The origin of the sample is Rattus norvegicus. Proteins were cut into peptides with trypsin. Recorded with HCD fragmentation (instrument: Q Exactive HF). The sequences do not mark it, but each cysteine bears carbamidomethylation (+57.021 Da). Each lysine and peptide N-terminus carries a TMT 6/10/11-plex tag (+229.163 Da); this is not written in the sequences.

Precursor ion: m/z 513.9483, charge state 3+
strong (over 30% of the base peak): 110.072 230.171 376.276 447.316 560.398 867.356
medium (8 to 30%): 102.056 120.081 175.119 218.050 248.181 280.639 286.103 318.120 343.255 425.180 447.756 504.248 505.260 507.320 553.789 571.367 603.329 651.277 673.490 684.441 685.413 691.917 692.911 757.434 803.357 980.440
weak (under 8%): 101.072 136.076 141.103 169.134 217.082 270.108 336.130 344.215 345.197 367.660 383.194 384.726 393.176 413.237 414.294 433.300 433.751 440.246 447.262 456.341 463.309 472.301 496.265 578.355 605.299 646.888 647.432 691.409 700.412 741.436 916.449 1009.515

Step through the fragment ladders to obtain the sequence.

With m/z 513.9483 and charge 3+, the precursor has a neutral mass of 1538.823 Da.

With water plus a proton (19.018) as the starting point, the y ladder from the C-terminus reads:
y1 376.276: +357.258 = K(+229.16)
y2 447.316: +71.040 = A
y3 560.398: +113.082 = L/I
y4 673.490: +113.092 = L/I
Remaining mass between the last y ion and MH+: 866.34 = a gap (residues unknown)

Take a proton (1.007) as the start and read the b series from the N-terminus:
b1 344.215: +343.208 = N with the terminal +229.16
b2 504.248: +160.033 = C(+57.02)
b3 651.277: +147.029 = M(+15.99)
b5 867.356: +216.079 = possibly D + T, or E + S
b6 980.440: +113.084 = L/I
MH+ less water exceeds the last b ion by 541.38, corresponding to a gap (residues unknown)

These singly charged ions give only part of the sequence: NCM(ox)(216.079 Da)LLAK. Read L as L or I.

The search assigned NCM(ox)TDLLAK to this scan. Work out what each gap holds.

- TD: calculated 216.075, observed 216.079
Calculated mass 1538.820 Da; observed 1538.823 Da.

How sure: very high
Assignments: 376.276 (y1), 447.316 (y2), 560.398 (y3), 673.490 (y4), 344.215 (b1), 504.248 (b2), 651.277 (b3), 867.356 (b5), 980.440 (b6), 803.357 (b5-64), 230.171 (cleaved tag)